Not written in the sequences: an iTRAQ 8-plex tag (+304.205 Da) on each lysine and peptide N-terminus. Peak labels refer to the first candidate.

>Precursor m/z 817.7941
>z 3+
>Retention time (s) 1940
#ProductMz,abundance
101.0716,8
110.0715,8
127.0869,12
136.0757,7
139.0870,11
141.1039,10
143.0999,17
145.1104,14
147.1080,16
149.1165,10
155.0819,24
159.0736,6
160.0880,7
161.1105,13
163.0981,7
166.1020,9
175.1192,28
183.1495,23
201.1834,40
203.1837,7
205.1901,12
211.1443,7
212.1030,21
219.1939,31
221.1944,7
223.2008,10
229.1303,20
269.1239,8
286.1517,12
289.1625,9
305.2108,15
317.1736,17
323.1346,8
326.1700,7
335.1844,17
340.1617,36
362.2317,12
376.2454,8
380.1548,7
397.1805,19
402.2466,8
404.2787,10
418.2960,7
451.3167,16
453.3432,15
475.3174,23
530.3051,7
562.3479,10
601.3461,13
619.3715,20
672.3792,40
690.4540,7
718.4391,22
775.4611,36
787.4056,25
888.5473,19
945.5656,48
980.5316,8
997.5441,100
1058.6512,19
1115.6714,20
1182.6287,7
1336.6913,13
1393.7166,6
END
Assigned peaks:
175.12 → y1 +R
289.16 → y2 +N
402.25 → y3 +L
530.31 → y4 +Q
601.35 → y5 +A
672.38 → y6 +A
787.41 → y7 +D
997.54 → y9 +PI
1182.63 → y11 +GQ
1336.69 → y13 +PG
1393.72 → y14 +G
362.23 → b1 +G
475.32 → b2 +L
562.35 → b3 +S
619.37 → b4 +G
718.44 → b5 +V
775.46 → b6 +G
888.55 → b7 +L
945.57 → b8 +G
1058.65 → b9 +L
1115.67 → b10 +G
127.09 → int. GP-CO
155.08 → int. GP
183.15 → int. PI-CO
211.14 → int. PI
212.10 → int. GPG
269.12 → int. GPGG
326.17 → int. PID
340.16 → int. PGGQ
101.07 → immonium Q
305.21 → intact tag
Ranking: {"GLSGVGLGLGPGGQPIDAAQLNR": "99%"}
Modifications: only the fixed ones
Elemental formula: C99[13C]7H179N32[15N]O33
Share of listed intensity explained: 61%
Backbone bonds with an ion: 19 of 22
Protein match: Heterogeneous nuclear ribonucleoprotein M (A0A3Q1FUW1)
Residues: 255-277
Organism: Acanthochromis polyacanthus

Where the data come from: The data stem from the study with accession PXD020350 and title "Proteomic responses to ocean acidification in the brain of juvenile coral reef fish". Origin (species): Acanthochromis polyacanthus. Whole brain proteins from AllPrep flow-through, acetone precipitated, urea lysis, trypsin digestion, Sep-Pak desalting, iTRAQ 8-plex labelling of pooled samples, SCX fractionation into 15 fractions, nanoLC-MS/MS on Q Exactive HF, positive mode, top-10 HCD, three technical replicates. Sample conditions: material: whole brain; time: juvenile, 5 weeks old; extract: protein, tryptic peptides, SCX fractionated; mixed channels: control and elevated CO2 (short-term, long-term, inter-generational) for sensitive and tolerant parental phenotypes. The peptides come from proteins digested with trypsin. The mass spectrometer used for acquisition was Q Exactive HF.